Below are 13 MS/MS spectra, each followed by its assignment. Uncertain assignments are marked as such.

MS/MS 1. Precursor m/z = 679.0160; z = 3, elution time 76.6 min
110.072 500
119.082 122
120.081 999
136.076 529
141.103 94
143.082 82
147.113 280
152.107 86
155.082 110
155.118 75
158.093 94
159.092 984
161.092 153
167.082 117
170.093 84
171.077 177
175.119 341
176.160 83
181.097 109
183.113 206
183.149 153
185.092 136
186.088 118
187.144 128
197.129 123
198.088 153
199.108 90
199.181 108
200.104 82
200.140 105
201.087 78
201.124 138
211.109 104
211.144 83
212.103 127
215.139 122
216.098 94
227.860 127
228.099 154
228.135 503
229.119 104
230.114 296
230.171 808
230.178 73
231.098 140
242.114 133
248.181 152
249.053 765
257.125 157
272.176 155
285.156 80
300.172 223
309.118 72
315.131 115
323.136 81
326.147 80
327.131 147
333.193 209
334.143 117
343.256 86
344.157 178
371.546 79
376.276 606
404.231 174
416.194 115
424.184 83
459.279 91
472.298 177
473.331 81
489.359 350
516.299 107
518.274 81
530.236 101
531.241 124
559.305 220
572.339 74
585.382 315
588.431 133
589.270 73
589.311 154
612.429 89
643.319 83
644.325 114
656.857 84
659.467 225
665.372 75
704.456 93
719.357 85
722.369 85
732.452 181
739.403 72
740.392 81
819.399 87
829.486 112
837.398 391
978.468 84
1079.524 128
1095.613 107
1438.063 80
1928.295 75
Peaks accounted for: no assignments
Plausible peptides: no reliable match
Observed mass: 2034.026 Da

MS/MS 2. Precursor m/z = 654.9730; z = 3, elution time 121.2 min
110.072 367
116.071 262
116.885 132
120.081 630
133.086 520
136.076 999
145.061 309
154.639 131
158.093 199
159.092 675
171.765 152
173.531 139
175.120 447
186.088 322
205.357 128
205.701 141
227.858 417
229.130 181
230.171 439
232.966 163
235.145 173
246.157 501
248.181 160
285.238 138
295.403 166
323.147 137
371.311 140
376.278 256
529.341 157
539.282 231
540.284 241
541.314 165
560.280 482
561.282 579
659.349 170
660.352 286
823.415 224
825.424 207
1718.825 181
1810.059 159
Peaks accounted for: no assignments
Plausible peptides: no peptide assigned
Observed mass: 1961.897 Da

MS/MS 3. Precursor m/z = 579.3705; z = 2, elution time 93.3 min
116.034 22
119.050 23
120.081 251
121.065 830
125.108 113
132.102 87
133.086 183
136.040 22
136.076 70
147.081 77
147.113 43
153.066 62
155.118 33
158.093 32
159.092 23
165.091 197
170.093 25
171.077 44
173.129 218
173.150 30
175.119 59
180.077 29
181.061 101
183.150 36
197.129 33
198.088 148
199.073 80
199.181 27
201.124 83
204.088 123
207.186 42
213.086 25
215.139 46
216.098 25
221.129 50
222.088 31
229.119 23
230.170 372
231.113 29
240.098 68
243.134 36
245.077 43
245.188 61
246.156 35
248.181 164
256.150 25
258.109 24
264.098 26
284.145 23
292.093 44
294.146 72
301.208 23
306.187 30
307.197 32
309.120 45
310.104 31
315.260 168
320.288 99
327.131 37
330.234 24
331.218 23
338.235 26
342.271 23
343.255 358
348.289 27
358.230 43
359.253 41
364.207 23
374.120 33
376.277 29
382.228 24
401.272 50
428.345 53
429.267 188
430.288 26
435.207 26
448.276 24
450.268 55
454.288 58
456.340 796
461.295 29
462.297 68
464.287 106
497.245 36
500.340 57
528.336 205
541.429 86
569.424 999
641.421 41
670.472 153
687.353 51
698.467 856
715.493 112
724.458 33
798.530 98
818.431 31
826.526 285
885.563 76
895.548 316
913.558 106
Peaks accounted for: y1 132.102; cleaved tag 230.170; y2 245.188; a1 315.260; b1 343.255; a2 428.345; b2 456.340; a3 541.429; b3 569.424; a4 670.472; b4 698.467; a5 798.530; b5 826.526; a6 885.563; b6-H2O 895.548; b6 913.558
Plausible peptides:
#1 [TMT6plex]-ILLEQSLL (90%)
Monoisotopic mass: 1156.7270 Da
Taxon: Drosophila melanogaster
Observed mass: 1156.726 Da

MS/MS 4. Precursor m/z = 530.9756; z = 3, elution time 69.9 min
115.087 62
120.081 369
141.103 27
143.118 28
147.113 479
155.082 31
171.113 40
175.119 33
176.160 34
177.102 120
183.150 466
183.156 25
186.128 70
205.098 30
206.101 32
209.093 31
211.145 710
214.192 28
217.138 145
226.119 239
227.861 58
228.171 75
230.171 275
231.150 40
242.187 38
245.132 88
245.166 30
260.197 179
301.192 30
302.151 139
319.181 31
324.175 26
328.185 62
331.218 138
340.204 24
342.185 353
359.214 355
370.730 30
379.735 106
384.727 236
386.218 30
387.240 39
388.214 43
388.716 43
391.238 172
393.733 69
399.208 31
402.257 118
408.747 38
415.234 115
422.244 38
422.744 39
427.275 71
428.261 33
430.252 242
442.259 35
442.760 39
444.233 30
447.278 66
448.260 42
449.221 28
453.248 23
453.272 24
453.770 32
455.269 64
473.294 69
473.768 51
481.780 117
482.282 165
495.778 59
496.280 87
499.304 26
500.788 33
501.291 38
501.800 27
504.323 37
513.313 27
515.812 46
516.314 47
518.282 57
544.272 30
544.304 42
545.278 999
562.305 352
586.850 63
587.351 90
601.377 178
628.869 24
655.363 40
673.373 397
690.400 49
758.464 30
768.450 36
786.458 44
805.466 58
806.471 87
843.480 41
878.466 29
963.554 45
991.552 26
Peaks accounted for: no assignments
Plausible peptides: none found
Observed mass: 1589.905 Da

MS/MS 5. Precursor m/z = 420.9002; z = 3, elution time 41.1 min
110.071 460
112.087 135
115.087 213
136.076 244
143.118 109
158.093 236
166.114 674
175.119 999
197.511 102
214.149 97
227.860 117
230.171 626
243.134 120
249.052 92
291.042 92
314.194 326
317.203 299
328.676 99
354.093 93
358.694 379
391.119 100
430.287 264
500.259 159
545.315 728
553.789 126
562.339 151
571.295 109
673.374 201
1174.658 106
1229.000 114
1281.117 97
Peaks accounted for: R-NH3 immonium 112.087; y1-NH3 158.093; y2++ 166.114; y1 175.119; cleaved tag 230.171; y2-NH3 314.194; b1 317.203; y6++ 358.694; b2 430.287; y4-NH3 500.259; b3 545.315; y5-NH3 571.295; b4 673.374
Plausible peptides:
#1 [TMT6plex]-SLDQAADRR (95%)
Monoisotopic mass: 1259.6785 Da
Taxon: Drosophila melanogaster
Observed mass: 1259.679 Da

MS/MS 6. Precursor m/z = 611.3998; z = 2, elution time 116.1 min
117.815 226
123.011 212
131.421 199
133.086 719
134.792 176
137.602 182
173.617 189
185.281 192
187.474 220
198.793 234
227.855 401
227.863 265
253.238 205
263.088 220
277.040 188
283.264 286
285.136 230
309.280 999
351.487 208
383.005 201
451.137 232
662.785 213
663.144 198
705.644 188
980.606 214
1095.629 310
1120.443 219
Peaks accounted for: no assignments
Plausible peptides: unassigned
Observed mass: 1220.785 Da

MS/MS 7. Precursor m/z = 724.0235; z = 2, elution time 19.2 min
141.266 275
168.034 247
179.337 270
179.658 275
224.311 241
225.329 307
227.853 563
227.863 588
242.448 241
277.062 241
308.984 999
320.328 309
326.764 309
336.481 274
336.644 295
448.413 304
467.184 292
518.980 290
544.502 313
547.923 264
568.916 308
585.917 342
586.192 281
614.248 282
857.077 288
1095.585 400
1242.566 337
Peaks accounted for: no assignments
Plausible peptides: no peptide assigned
Observed mass: 1446.032 Da

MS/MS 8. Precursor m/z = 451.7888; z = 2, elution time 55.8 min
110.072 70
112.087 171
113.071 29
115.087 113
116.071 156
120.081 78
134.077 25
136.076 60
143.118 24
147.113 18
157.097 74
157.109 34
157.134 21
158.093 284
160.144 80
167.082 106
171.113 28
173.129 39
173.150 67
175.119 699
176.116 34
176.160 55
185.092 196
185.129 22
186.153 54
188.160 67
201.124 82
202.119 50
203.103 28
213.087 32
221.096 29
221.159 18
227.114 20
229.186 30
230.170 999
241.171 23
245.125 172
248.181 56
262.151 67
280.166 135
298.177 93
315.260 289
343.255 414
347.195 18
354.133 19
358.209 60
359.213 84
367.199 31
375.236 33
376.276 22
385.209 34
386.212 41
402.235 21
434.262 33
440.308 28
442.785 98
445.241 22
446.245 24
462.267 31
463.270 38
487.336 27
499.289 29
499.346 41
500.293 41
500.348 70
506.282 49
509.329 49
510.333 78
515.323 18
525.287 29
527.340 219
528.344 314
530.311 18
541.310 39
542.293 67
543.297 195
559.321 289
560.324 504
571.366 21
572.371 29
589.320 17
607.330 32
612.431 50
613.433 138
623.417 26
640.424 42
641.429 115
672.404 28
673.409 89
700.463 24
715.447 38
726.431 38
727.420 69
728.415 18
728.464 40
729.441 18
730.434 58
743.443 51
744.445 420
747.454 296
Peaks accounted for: no assignments
Plausible peptides: not identified
Observed mass: 901.563 Da

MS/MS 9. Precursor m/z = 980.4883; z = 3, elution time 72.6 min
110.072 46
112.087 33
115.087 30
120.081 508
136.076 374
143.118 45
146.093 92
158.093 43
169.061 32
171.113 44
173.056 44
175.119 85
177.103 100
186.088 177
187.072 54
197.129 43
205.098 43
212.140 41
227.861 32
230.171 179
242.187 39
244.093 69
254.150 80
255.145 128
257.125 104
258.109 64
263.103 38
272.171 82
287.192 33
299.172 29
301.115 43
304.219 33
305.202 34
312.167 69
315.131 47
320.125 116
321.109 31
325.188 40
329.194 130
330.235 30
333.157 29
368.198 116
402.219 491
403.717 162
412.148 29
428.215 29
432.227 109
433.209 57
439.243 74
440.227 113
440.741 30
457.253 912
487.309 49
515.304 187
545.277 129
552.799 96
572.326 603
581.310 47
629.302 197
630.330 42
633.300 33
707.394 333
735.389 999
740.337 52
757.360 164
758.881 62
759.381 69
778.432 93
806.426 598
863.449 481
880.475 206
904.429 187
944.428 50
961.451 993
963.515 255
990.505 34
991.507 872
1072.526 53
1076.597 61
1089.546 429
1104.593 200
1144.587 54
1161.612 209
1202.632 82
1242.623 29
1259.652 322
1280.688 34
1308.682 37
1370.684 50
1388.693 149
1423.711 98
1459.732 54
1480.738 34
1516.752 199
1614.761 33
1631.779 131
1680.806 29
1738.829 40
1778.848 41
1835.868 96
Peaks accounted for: no assignments
Plausible peptides: none found
Observed mass: 2938.443 Da

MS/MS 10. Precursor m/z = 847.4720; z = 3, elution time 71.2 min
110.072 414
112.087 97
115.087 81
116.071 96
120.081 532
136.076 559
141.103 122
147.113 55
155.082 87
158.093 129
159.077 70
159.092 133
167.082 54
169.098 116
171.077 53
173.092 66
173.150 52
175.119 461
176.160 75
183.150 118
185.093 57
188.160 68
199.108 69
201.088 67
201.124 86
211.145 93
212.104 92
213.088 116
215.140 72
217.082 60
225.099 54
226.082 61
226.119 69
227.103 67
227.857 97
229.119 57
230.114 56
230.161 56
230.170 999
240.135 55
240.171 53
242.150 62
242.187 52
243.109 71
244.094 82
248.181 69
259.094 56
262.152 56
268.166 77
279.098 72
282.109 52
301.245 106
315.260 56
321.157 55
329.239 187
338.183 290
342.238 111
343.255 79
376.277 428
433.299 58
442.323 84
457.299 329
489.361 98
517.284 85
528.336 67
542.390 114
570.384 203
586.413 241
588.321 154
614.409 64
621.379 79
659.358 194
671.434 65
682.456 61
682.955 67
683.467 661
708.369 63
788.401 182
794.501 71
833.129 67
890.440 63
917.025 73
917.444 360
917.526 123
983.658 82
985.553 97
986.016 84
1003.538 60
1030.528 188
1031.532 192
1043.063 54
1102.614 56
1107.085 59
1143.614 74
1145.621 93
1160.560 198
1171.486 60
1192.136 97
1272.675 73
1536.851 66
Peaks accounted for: int(SAA-H2O) 212.104; int(SAA) 230.114; cleaved tag 230.170; y4++ 342.238; y1 376.277; y2 489.361; b3 517.284; y3 586.413; b4 588.321; b5 659.358; y4 683.467; b6 788.401; y5-H2O 794.501; b7 917.444; b8 1030.528; b8 iso1 1031.532; b9 1143.614
Plausible peptides:
#1 [TMT6plex]-ESAAAEELIQNQTLEPPLK[TMT6plex] as its M+1 isotope (90%)
Monoisotopic mass: 2538.3947 Da
Observed mass: 2539.394 Da (M+1 peak)

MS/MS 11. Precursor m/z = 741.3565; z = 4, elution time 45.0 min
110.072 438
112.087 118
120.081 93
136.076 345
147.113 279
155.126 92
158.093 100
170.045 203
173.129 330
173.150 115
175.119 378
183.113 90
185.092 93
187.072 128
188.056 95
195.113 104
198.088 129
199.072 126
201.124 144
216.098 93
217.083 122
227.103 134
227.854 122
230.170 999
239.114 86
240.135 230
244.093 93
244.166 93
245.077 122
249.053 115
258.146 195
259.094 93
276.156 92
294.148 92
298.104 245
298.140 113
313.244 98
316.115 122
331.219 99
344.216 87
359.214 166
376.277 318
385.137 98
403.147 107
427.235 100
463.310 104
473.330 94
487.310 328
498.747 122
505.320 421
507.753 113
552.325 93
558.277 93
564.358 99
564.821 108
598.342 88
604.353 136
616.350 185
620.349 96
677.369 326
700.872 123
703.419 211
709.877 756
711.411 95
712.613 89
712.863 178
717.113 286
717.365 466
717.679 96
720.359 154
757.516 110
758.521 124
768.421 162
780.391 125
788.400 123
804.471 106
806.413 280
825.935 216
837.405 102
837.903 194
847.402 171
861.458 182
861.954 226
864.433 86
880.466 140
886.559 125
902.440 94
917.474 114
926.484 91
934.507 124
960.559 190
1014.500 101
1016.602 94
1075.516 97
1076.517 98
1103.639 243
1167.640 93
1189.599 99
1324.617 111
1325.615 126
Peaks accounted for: no assignments
Plausible peptides: unidentified
Observed mass: 2961.397 Da

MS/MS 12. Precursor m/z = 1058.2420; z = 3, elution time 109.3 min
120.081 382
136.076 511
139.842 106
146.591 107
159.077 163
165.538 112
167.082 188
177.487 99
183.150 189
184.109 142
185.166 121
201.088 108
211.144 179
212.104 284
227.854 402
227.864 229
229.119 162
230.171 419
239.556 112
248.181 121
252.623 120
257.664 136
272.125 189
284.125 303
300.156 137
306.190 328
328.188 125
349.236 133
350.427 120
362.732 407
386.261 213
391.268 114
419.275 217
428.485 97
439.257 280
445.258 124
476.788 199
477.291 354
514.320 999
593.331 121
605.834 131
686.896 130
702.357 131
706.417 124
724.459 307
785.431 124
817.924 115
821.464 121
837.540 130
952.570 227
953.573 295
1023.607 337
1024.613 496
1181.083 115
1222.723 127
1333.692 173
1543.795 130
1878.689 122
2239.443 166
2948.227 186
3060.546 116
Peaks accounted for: no assignments
Plausible peptides: no peptide assigned
Observed mass: 3171.704 Da

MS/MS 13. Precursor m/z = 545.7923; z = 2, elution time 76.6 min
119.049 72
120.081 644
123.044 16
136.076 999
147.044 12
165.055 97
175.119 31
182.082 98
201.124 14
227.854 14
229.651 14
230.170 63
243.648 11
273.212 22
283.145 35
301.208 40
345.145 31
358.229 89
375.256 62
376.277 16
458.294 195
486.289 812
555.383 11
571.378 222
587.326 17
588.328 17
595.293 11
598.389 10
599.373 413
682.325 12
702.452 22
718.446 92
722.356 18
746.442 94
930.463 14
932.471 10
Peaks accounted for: F immonium 120.081; Y immonium 136.076; y1 182.082; cleaved tag 230.170; a1 273.212; b1 301.208; y2 345.145; b2 358.229; a3 458.294; b3 486.289; a4 571.378; b4 599.373; a5 718.446; b5 746.442
Plausible peptides:
#1 [TMT6plex]-AGQIFYY (85%)
Monoisotopic mass: 1089.5698 Da
Taxon: Drosophila melanogaster
Observed mass: 1089.570 Da

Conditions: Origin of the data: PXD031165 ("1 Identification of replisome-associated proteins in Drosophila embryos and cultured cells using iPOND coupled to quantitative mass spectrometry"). The sample under study is from Drosophila melanogaster. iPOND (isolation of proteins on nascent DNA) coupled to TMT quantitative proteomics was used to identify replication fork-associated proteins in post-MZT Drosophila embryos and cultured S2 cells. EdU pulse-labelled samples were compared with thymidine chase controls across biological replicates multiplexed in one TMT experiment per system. Sample conditions: extract: iPOND streptavidin pull-down of EdU-labelled nascent chromatin; multiplexed conditions: EdU pulse and thymidine chase replicates. The proteins had been digested by trypsin. Acquired with HCD fragmentation.